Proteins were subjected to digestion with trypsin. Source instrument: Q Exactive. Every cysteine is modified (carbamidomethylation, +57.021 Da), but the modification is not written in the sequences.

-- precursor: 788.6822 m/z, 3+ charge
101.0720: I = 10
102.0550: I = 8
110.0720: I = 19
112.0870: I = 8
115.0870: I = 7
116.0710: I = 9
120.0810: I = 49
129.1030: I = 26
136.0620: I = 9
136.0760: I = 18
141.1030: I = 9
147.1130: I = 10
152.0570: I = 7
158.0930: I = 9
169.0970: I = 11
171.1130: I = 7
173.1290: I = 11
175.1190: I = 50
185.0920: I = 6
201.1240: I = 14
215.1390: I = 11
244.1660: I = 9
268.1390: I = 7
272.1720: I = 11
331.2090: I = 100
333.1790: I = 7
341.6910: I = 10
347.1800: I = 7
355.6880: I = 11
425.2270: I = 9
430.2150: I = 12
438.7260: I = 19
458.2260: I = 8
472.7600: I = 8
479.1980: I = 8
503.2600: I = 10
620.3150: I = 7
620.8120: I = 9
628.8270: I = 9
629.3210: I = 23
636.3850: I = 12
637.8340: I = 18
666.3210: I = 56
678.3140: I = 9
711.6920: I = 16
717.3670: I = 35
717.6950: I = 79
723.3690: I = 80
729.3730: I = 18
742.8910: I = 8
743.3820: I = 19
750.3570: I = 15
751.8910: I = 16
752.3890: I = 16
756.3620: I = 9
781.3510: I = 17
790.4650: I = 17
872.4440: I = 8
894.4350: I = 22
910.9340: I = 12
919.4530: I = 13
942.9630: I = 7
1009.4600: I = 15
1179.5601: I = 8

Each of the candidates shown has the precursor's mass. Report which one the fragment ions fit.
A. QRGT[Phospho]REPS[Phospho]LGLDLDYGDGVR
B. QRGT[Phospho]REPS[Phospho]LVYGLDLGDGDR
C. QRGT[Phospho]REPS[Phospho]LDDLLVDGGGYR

A, namely QRGT[Phospho]REPS[Phospho]LGLDLDYGDGVR. How many b and y ions does each candidate match? 8 for A, 3 for B and 2 for C.

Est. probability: 0.99
Fragment annotation:
175.1190	y1
331.2090	y3
503.2600	y5
666.3210	y6
781.3510	y7
894.4350	y8
1009.4600	y9
1179.5601	y11
158.0930	y1-NH3
872.4440	y16-H3PO4^2
268.1390	b2-NH3
425.2270	b4-H3PO4
355.6880	b6-H3PO4^2
101.0720	a1
102.0550	immonium E
112.0870	immonium R-NH3
136.0760	immonium Y